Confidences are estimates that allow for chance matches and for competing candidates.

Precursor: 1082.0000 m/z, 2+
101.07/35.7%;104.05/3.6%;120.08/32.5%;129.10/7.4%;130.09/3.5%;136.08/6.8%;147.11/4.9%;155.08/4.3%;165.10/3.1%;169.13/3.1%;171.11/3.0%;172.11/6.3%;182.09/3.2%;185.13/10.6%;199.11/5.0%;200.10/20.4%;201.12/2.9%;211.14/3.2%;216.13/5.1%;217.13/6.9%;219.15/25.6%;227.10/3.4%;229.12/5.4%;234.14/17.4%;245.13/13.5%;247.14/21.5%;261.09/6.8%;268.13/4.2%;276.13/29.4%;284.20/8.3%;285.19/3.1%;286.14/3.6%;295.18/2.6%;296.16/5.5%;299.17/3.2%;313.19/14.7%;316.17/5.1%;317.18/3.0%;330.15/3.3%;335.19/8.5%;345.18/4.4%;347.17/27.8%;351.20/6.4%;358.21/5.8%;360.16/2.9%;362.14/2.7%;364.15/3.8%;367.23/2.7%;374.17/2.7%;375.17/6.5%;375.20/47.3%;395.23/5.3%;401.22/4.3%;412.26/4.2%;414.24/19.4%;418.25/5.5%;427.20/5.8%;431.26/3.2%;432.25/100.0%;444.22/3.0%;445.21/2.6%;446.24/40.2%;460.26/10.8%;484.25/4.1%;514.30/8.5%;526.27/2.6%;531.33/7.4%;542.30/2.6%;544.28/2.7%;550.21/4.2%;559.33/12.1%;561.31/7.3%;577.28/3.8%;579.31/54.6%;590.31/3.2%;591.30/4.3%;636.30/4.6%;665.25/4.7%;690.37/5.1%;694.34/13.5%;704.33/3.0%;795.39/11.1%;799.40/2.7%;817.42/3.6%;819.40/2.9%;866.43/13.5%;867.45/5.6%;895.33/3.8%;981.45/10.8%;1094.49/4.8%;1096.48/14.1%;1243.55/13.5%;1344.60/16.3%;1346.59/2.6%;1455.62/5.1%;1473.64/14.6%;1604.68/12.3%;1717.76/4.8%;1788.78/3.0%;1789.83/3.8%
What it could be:
- VFQALMETFDDATDFPTSK (0.99)
PTMs: none
Formula: C97H143N21O33S
Theoretical neutral mass: 2161.9878 Da
Mass error: -1.1 ppm
Intensity explained: 81%
Bond coverage: 17 of 18
Source protein: Transcription factor (stwl, Q24156)
Protein's organism: Drosophila melanogaster
Stretches of unproven order: V1-F2
What each peak is: [(147.11, "y_1"), (234.14, "y_2"), (335.19, "y_3"), (432.25, "y_4"), (579.31, "y_5"), (694.34, "y_6"), (795.39, "y_7"), (866.43, "y_8"), (981.45, "y_9"), (1096.48, "y_10"), (1243.55, "y_11"), (1344.60, "y_12"), (1473.64, "y_13"), (1604.68, "y_14"), (1717.76, "y_15"), (247.14, "b_2"), (375.20, "b_3"), (446.24, "b_4"), (559.33, "b_5"), (690.37, "b_6"), (819.40, "b_7"), (129.10, "y_1-H2O"), (130.09, "y_1-NH3"), (216.13, "y_2-H2O"), (317.18, "y_3-H2O"), (414.24, "y_4-H2O"), (561.31, "y_5-H2O"), (1455.62, "y_13-H2O"), (542.30, "b_5-NH3"), (219.15, "a_2"), (418.25, "a_4"), (531.33, "a_5"), (171.11, "int. PT-CO"), (172.11, "int. QA-CO"), (185.13, "int. AL"), (199.11, "int. PT"), (200.10, "int. QA"), (217.13, "int. FP-CO"), (245.13, "int. FP"), (261.09, "int. ME"), (268.13, "int. PTS-H2O"), (276.13, "int. FQ"), (286.14, "int. PTS"), (313.19, "int. QAL"), (316.17, "int. ALM"), (347.17, "int. FQA"), (360.16, "int. DFP"), (362.14, "int. MET"), (364.15, "int. TFD"), (374.17, "int. LME"), (445.21, "int. ALME"), (460.26, "int. FQAL"), (101.07, "Q immonium"), (104.05, "M immonium"), (120.08, "F immonium")]

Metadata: The sample comes from Drosophila melanogaster. Digestion of the proteins employed trypsin. Run on Q Exactive, fragmented with HCD.